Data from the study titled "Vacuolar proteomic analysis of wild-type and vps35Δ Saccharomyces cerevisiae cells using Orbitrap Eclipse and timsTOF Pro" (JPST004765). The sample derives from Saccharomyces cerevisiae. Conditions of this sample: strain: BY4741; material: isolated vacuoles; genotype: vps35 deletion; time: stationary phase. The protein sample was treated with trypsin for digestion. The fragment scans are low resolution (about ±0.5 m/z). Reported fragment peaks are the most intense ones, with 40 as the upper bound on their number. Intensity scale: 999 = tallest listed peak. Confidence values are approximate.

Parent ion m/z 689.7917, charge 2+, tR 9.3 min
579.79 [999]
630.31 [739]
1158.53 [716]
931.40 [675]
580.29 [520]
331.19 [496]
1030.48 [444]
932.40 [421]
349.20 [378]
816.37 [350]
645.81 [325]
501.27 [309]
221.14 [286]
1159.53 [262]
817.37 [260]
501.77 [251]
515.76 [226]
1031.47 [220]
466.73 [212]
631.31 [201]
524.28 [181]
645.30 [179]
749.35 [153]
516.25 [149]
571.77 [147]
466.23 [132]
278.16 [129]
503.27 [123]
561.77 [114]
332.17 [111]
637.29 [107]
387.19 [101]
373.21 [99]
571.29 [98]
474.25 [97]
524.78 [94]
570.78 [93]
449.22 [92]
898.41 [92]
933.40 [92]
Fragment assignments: {"y2 +MA": 221.14, "y3 +Q": 349.20, "y7": 749.35, "b3 +KED": 373.21, "b5 +GA": 501.27, "b6 +E": 630.31, "b8 +GE": 816.37, "b9 +D": 931.40, "b10 +V": 1030.48, "b10++": 515.76, "b11 +Q": 1158.53, "b11++": 579.79, "b12++ +M": 645.30, "y3-H2O": 331.19, "b6 13C": 631.31, "b9 13C": 932.40, "b10 13C": 1031.47, "b11 13C": 1159.53}
Likeliest peptide: KEDGAEGEDVQMA, secure, 99%
Modifications: none
Formula: C54H87N15O25S
Calculated monoisotopic mass: 1377.5718 Da
Bonds covered: 8 of 12
Protein match: FACT complex subunit POB3 (POB3, Q04636)
Residues: 202-214
Cleavage: one end was not made by the enzyme
Residues the ladder does not order: K1-D3, G4-A5, G7-E8